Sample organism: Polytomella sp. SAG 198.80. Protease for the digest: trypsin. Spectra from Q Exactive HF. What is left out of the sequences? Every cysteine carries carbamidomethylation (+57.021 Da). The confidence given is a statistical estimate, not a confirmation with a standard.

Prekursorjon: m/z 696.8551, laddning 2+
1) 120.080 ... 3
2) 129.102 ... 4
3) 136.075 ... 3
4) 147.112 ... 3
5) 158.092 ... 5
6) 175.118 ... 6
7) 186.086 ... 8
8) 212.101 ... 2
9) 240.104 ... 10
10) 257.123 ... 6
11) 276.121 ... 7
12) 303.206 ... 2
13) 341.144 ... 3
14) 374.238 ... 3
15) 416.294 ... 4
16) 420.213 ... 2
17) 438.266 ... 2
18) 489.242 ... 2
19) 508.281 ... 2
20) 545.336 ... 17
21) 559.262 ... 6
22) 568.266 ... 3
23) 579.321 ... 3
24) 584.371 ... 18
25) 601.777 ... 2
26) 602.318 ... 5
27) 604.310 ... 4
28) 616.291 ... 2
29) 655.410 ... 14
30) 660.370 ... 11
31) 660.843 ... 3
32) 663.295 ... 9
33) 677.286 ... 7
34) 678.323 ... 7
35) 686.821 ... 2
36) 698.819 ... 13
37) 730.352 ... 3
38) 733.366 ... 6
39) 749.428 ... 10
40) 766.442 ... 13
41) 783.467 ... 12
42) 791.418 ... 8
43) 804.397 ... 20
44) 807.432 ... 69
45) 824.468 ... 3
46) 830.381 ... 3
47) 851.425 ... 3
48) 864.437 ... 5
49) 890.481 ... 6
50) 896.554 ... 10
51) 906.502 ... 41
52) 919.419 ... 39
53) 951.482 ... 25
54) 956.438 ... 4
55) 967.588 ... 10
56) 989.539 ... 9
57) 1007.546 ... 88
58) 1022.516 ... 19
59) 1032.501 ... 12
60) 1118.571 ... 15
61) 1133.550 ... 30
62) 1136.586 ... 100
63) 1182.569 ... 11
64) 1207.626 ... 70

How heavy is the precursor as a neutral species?
Applying (m/z − 1.00728) × 2 yields 1391.696 Da.

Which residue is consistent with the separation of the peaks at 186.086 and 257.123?
Between the peaks lies a gap of 71.037, matching alanine (A), for which the residue mass is 71.037.

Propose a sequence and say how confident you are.
#1 NAAETVFDELKR	almost certain

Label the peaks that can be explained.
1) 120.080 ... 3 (F immonium)
2) 129.102 ... 4 (unknown)
3) 136.075 ... 3 (unknown)
4) 147.112 ... 3 (unknown)
5) 158.092 ... 5 (a(2)+)
6) 175.118 ... 6 (y(1)+)
7) 186.086 ... 8 (b(2)+)
8) 212.101 ... 2 (unknown)
9) 240.104 ... 10 (unknown)
10) 257.123 ... 6 (b(3)+)
11) 276.121 ... 7 (unknown)
12) 303.206 ... 2 (unknown)
13) 341.144 ... 3 (unknown)
14) 374.238 ... 3 (unknown)
15) 416.294 ... 4 (y(3)+)
16) 420.213 ... 2 (unknown)
17) 438.266 ... 2 (unknown)
18) 489.242 ... 2 (unknown)
19) 508.281 ... 2 (unknown)
20) 545.336 ... 17 (y(4)+)
21) 559.262 ... 6 (unknown)
22) 568.266 ... 3 (b(6)-H2O+)
23) 579.321 ... 3 (unknown)
24) 584.371 ... 18 (unknown)
25) 601.777 ... 2 (unknown)
26) 602.318 ... 5 (unknown)
27) 604.310 ... 4 (y(10)++)
28) 616.291 ... 2 (unknown)
29) 655.410 ... 14 (unknown)
30) 660.370 ... 11 (y(5)+)
31) 660.843 ... 3 (unknown)
32) 663.295 ... 9 (unknown)
33) 677.286 ... 7 (unknown)
34) 678.323 ... 7 (unknown)
35) 686.821 ... 2 (unknown)
36) 698.819 ... 13 (unknown)
37) 730.352 ... 3 (unknown)
38) 733.366 ... 6 (unknown)
39) 749.428 ... 10 (unknown)
40) 766.442 ... 13 (unknown)
41) 783.467 ... 12 (unknown)
42) 791.418 ... 8 (unknown)
43) 804.397 ... 20 (unknown)
44) 807.432 ... 69 (y(6)+)
45) 824.468 ... 3 (unknown)
46) 830.381 ... 3 (unknown)
47) 851.425 ... 3 (unknown)
48) 864.437 ... 5 (unknown)
49) 890.481 ... 6 (unknown)
50) 896.554 ... 10 (unknown)
51) 906.502 ... 41 (y(7)+)
52) 919.419 ... 39 (unknown)
53) 951.482 ... 25 (unknown)
54) 956.438 ... 4 (unknown)
55) 967.588 ... 10 (unknown)
56) 989.539 ... 9 (y(8)-H2O+)
57) 1007.546 ... 88 (y(8)+)
58) 1022.516 ... 19 (unknown)
59) 1032.501 ... 12 (unknown)
60) 1118.571 ... 15 (y(9)-H2O+)
61) 1133.550 ... 30 (unknown)
62) 1136.586 ... 100 (y(9)+)
63) 1182.569 ... 11 (unknown)
64) 1207.626 ... 70 (y(10)+)
Another precursor seems to contribute: AFGM[+15.9949]AIQAPLAGVK (2+), giving 147.11 y(1)+, 374.24 y(4)+, 584.37 y(6)+, 655.41 y(7)+, 783.47 y(8)+, 896.55 y(9)+, 967.59 y(10)+